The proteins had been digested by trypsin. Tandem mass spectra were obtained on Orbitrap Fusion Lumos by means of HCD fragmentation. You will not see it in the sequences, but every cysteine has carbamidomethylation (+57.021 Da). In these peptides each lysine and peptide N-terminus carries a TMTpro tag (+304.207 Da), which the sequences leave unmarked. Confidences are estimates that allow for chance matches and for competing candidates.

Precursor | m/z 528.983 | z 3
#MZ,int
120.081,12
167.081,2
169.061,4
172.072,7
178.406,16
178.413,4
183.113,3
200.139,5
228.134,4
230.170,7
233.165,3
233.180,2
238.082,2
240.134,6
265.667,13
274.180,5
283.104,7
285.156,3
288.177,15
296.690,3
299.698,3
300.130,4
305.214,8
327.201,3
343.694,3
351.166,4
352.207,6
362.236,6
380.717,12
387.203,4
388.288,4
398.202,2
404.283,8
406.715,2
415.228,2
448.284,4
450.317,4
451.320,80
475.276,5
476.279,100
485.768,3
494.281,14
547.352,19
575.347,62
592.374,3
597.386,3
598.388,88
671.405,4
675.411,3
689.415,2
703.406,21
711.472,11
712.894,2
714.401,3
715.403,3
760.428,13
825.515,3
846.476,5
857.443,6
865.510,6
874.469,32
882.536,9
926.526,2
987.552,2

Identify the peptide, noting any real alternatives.
GNVQGNLFK
ID confidence: confident, 99%
Other contenders: none

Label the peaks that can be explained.
451.320 [y1]; 598.388 [y2]; 299.698 [y2^2+]; 711.472 [y3]; 825.515 [y4]; 882.536 [y5]; 362.236 [b1]; 476.279 [b2]; 575.347 [b3]; 703.406 [b4]; 760.428 [b5]; 874.469 [b6]; 987.552 [b7]; 865.510 [y5-NH3]; 857.443 [b6-NH3]; 448.284 [a2]; 547.352 [a3]; 675.411 [a4]; 846.476 [a6]; 172.072 [internal GN]; 200.139 [internal VQ-CO]; 228.134 [internal VQ]; 285.156 [internal VQG]; 300.130 [internal QGN]; 120.081 [immonium F]; 305.214 [whole tag]

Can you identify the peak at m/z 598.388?
mz=598.388; ion=y2; description=the last 2 residues (FK), charge 1+

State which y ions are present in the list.
y1, y2, y3, y4 and y5.

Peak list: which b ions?
b1, b2, b3, b4, b5, b6 and b7.